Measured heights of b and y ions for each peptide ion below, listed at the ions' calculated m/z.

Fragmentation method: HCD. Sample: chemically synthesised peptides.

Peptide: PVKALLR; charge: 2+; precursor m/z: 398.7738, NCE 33
175.119, 0.210 (y1)
197.128, 0.100 (b2)
288.203, 0.040 (y2)
300.713, 0.070 (y5^2+)
350.247, 0.020 (y6^2+)
396.261, 0.010 (b4)
401.287, 0.080 (y3)
472.324, 0.440 (y4)
600.419, 1.000 (y5)
699.488, 0.380 (y6)

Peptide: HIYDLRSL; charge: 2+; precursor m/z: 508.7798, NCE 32
110.071, 0.710 (Imm-H)
132.102, 0.100 (y1)
219.134, 0.030 (y2)
251.150, 0.430 (b2)
375.235, 0.090 (y3)
399.716, 0.030 (b6^2+)
414.214, 0.020 (b3)
443.233, 0.010 (b7^2+)
488.319, 0.850 (y4)
529.241, 0.100 (b4)
603.346, 0.100 (y5)
642.325, 0.010 (b5)
766.409, 1.000 (y6)
879.493, 0.480 (y7)

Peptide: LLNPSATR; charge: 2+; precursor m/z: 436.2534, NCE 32
175.119, 0.090 (y1)
227.175, 0.320 (b2)
266.148, 0.230 (y5^2+)
276.167, 0.040 (y2)
323.169, 0.020 (y6^2+)
341.218, 0.050 (b3)
347.204, 0.050 (y3)
434.236, 0.130 (y4)
531.289, 1.000 (y5)
645.331, 0.830 (y6)
758.416, 0.100 (y7)

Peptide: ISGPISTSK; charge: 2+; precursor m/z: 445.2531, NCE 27
201.123, 0.260 (b2)
234.145, 0.020 (y2)
316.684, 0.100 (y6^2+)
335.193, 0.040 (y3)
345.195, 0.100 (y7^2+)
355.198, 0.020 (b4)
388.711, 0.020 (y8^2+)
422.225, 0.130 (y4)
535.309, 0.050 (y5)
632.361, 0.130 (y6)
689.383, 0.730 (y7)
776.415, 1.000 (y8)

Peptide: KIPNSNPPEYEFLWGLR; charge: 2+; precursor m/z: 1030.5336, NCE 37
175.119, 0.160 (y1)
242.186, 0.020 (b2)
288.203, 0.020 (y2)
345.224, 0.130 (y3)
531.304, 0.150 (y4)
644.388, 0.090 (y5)
655.332, 0.090 (y10^2+)
703.859, 0.470 (y11^2+)
791.456, 0.260 (y6)
920.499, 0.110 (y7)
1083.562, 0.240 (y8)
1212.605, 0.120 (y9)
1309.658, 0.560 (y10)
1406.710, 1.000 (y11)
1520.753, 0.070 (y12)
1607.785, 0.110 (y13)
1721.828, 0.040 (y14)
1818.881, 0.080 (y15)

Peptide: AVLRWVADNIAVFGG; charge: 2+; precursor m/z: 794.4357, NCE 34
133.061, 0.040 (y2)
171.113, 0.080 (b2)
280.129, 0.460 (y3)
284.197, 0.030 (b3)
379.198, 0.030 (y4)
440.298, 0.070 (b4)
450.235, 0.020 (y5)
456.259, 0.050 (b8^2+)
513.280, 0.420 (b9^2+)
569.822, 0.390 (b10^2+)
605.341, 0.070 (b11^2+)
626.377, 0.040 (b5)
725.446, 0.160 (b6)
796.483, 0.110 (b7)
911.510, 0.330 (b8)
1025.553, 1.000 (b9)
1138.637, 0.170 (b10)
1209.674, 0.560 (b11)
1308.742, 0.310 (b12)